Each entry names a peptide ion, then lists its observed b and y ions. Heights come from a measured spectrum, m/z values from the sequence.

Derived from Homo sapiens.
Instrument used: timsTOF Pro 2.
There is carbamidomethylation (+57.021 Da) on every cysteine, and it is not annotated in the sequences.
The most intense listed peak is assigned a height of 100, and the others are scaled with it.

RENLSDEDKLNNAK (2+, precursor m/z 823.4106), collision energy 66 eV
332.193|100 "y_3+"
446.236|96 "y_4+"
513.278|77 "b_4+"
600.310|76 "b_5+"
687.415|88 "y_6+"
715.337|49 "b_6+"
802.442|72 "y_7+"
844.380|77 "b_7+"
931.484|28 "y_8+"
959.406|64 "b_8+"

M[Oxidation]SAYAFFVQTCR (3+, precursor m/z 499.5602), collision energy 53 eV
335.150|61 "y_2+"
436.197|29 "y_3+"
540.212|47 "b_5+"
564.256|43 "y_4+"
663.324|100 "y_5+"
810.393|39 "y_6+"
957.461|54 "y_7+"

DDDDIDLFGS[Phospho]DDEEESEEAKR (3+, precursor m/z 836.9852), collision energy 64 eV
175.119|44 "y_1+"
231.061|56 "b_2+"
303.214|56 "y_2+"
346.088|66 "b_3+"
374.251|49 "y_3+"
461.115|100 "b_4+"
503.294|35 "y_4+"
574.199|55 "b_5+"
611.265|37 "y_10++"
632.336|31 "y_5+"
668.779|29 "y_11++"
689.226|23 "b_6+"
719.368|92 "y_6+"
752.278|24 "y_12++"
780.789|30 "y_13++"
802.310|29 "b_7+"
848.411|72 "y_7+"
854.323|38 "y_14++"
910.865|33 "y_15++"
968.378|24 "y_16++"
977.453|25 "y_8+"
1024.920|39 "y_17++"
1106.496|30 "y_9+"
1221.523|11 "y_10+"
1336.550|15 "y_11+"
1503.548|19 "y_12+"
1560.570|12 "y_13+"
1707.638|15 "y_14+"

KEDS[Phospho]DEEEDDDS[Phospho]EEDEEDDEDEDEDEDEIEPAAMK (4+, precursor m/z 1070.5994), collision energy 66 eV
258.145|41 "b_2+"
278.153|73 "y_2+"
349.190|34 "y_3+"
373.172|42 "b_3+"
420.228|42 "y_4+"
502.242|47 "y_9++"
517.280|100 "y_5+"
540.170|38 "b_4+"
579.180|53 "b_9++"
646.323|22 "y_6+"
655.197|72 "b_5+"
688.798|53 "y_12++"
759.407|68 "y_7+"
784.240|28 "b_6+"
888.450|7 "y_8+"
913.282|30 "b_7+"
964.262|36 "b_15++"
1003.477|25 "y_9+"
1042.325|39 "b_8+"
1093.304|36 "b_17++"
1157.352|15 "b_9+"
1208.331|42 "b_19++"
1247.546|29 "y_11+"
1272.379|28 "b_10+"
1387.406|37 "b_11+"
1452.401|43 "b_23++"
1574.436|53 "b_25++"
1620.658|8 "y_14+"
1638.957|34 "b_26++"
1760.992|50 "b_28++"
1882.055|7 "b_30++"

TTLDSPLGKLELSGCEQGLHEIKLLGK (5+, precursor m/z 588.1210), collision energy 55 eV
203.103|31 "b_2+"
317.218|34 "y_3+"
430.302|10 "y_4+"
518.246|50 "b_5+"
558.397|15 "y_5+"
615.298|47 "b_6+"
618.377|52 "y_11++"
671.481|45 "y_6+"
678.374|61 "b_13++"
682.898|55 "y_12++"
728.383|36 "b_7+"
762.914|100 "y_13++"
834.941|58 "y_15++"
913.499|32 "b_9+"
937.583|19 "y_8+"
1026.583|31 "b_10+"
1107.688|47 "y_10+"
1155.626|8 "b_11+"

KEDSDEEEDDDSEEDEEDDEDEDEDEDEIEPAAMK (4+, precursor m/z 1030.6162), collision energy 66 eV
259.144|37 "y_5++"
278.153|32 "y_2+"
349.190|30 "y_3+"
373.172|46 "b_3+"
420.228|13 "y_4+"
481.683|5 "b_8++"
517.280|100 "y_5+"
575.231|15 "b_5+"
646.323|47 "y_6+"
654.223|21 "b_11++"
704.273|24 "b_6+"
746.311|14 "y_13++"
759.407|24 "y_7+"
826.782|14 "b_14++"
833.316|28 "b_7+"
888.450|18 "y_8+"
962.359|37 "b_8+"
1003.477|10 "y_9+"
1077.385|23 "b_9+"
1192.412|13 "b_10+"
1363.493|5 "y_23++"
1372.434|27 "b_23++"
1376.589|5 "y_12+"
1394.471|7 "b_12+"
1436.956|17 "b_24++"
1494.469|27 "b_25++"
1558.990|25 "b_26++"
1681.025|11 "b_28++"
1767.583|20 "b_15+"
1864.728|28 "y_16+"